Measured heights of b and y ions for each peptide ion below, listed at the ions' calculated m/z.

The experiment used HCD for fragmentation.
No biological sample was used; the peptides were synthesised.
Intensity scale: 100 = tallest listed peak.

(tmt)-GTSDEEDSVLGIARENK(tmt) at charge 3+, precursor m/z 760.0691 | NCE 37
287.192   12.0 = b1
376.276   17.0 = y1
388.239   14.0 = b2
423.753   5.0 = y5^2+
475.271   6.0 = b3
480.295   3.0 = y6^2+
490.319   19.0 = y2
508.806   10.0 = y7^2+
565.348   9.0 = y8^2+
590.298   49.0 = b4
614.882   5.0 = y9^2+
619.361   21.0 = y3
658.398   100.0 = y10^2+
715.912   16.0 = y11^2+
719.341   21.0 = b5
775.462   2.0 = y4
780.433   10.0 = y12^2+
844.954   30.0 = y13^2+
846.500   6.0 = y5
848.383   11.0 = b6
894.944   4.0 = b15^2+
902.468   4.0 = y14^2+
945.984   6.0 = y15^2+
951.966   4.0 = b16^2+
959.584   3.0 = y6
963.410   39.0 = b7
996.508   5.0 = y16^2+
1016.605   9.0 = y7
1050.443   14.0 = b8
1129.689   6.0 = y8
1149.511   8.0 = b9
1262.595   4.0 = b10
1315.790   1.0 = y10
1319.616   4.0 = b11
1432.700   2.0 = b12

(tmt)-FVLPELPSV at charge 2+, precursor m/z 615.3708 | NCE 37
118.086   1.0 = y1
205.118   25.0 = y2
302.171   93.0 = y3
377.239   26.0 = b1
415.255   3.0 = y4
476.307   60.0 = b2
589.391   100.0 = b3
686.444   3.0 = b4
815.486   91.0 = b5
928.570   20.0 = b6

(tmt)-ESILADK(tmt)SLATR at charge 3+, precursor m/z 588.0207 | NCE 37
175.119   47.0 = y1
276.167   4.0 = y2
347.204   4.0 = y3
359.213   18.0 = b1
446.245   25.0 = b2
452.793   100.0 = y6^2+
460.288   5.0 = y4
510.306   7.0 = y7^2+
545.825   9.0 = y8^2+
547.320   10.0 = y5
559.329   44.0 = b3
602.367   18.0 = y9^2+
608.371   21.0 = b7^2+
651.887   53.0 = b8^2+
658.909   11.0 = y10^2+
672.413   28.0 = b4
702.425   50.0 = y11^2+
708.429   41.0 = b9^2+
743.450   16.0 = b5
743.948   40.0 = b10^2+
794.472   42.0 = b11^2+
858.477   63.0 = b6
904.578   6.0 = y6
1019.605   7.0 = y7
1090.642   11.0 = y8
1203.726   6.0 = y9